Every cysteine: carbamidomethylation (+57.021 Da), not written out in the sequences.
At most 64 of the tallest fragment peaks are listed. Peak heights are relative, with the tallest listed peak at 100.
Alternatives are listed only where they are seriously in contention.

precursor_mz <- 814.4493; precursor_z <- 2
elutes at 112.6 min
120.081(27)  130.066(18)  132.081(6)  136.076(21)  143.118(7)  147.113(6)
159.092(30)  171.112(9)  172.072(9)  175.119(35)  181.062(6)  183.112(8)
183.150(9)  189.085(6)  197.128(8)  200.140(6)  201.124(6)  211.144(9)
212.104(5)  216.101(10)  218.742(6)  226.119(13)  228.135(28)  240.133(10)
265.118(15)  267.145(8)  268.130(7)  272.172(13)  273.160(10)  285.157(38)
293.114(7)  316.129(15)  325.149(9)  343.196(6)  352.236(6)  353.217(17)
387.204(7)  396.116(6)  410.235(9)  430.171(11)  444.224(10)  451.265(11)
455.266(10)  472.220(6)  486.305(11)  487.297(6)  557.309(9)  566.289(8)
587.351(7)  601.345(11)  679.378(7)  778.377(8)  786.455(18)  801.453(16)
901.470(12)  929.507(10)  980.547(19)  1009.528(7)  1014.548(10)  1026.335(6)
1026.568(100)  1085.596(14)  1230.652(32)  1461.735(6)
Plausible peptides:
1. LNGIGFPQSINAQIR 0.99
Mods: none | Calculated mass: 1626.8842 Da | Precursor mass error: -0.1 ppm | Backbone bonds with an ion: 10 of 14 | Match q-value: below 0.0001 | Neutral mass: 1626.884 Da
Labelled peaks:
imm. F: 120.081
internal GI-CO: 143.118
internal GI: 171.112
internal NG: 172.072
y1+: 175.119
internal SI-H2O: 183.112
a2+: 200.140
internal SI: 201.124
internal PQ: 226.119
b2+: 228.135
b3-H2O+: 267.145
b3-NH3+: 268.130
b3+: 285.157
b5+: 455.266
y4+: 487.297
y5+: 601.345
y7+: 801.453
y8+: 929.507
b10-H2O+: 1009.528
y9+: 1026.568
y11+: 1230.652
Apparently also in the isolation window: WENIALDAQTPLTR (2+), giving b2+ 316.129, b3+ 430.171, y4+ 486.305, y5+ 587.351, y8+ 901.470, y10+ 1085.596

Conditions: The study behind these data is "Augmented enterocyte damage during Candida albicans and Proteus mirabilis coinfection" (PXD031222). The study covers Candida albicans and Proteus mirabilis HI4320. Conditions of this sample: strain: HI4320; medium: KBM cell culture medium; treatment: none (unconditioned medium); time: 5 h. Proteins were cut into peptides with trypsin. Which instrument? Q Exactive HF.